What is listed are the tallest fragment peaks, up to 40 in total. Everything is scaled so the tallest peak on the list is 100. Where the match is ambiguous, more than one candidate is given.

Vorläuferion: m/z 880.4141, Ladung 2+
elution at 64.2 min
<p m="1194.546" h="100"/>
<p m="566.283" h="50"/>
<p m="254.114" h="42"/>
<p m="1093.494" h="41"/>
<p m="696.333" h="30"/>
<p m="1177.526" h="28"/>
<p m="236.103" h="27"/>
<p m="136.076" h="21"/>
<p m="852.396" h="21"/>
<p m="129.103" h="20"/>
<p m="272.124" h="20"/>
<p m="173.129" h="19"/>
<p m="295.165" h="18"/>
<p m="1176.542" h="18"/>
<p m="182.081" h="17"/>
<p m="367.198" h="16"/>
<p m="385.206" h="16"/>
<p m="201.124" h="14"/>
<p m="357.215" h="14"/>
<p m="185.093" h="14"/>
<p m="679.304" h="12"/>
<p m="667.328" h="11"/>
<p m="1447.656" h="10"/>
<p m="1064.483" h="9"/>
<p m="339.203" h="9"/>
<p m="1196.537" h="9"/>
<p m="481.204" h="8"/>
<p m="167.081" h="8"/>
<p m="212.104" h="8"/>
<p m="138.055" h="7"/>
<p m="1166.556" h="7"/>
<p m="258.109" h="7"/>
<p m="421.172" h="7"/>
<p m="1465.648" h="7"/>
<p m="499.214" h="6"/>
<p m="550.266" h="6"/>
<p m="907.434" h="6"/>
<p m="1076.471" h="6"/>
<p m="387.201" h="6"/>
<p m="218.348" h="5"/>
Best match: KFYQEPNGETPSSLY, probability 0.90
Formula: C80H114N18O27
Mass error: +2.0 ppm
Protein: THO complex subunit 2 (THOC2, Q8NI27)
Neutral mass: 1758.814 Da
Order not shown by the fragments: K1-E5, P6-N7, G8-E9, P11-S13
Ion assignments: 182.081: y1; 295.165: y2; 566.283: y5; 667.328: y6; 1064.483: y10; 696.333: b5; 907.434: b7; 1093.494: b9; 1194.546: b10; 1465.648: b13; 550.266: b4-NH3; 679.304: b5-NH3; 1076.471: b9-NH3; 1176.542: b10-H2O; 1177.526: b10-NH3; 1447.656: b13-H2O; 167.081: int(PS-H2O); 173.129: int(SL-CO); 185.093: int(PS); 201.124: int(SL); 212.104: int(PN); 254.114: int(PSS-H2O); 258.109: int(QE); 272.124: int(PSS); 385.206: int(PSSL); 421.172: int(YQE); 499.214: int(PNGET); 136.076: imm. Y

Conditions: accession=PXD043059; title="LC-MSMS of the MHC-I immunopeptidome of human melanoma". Sample species: Homo sapiens. The peptides under study were measured in the absence of a protease digestion step. Spectrometer: orbitrap.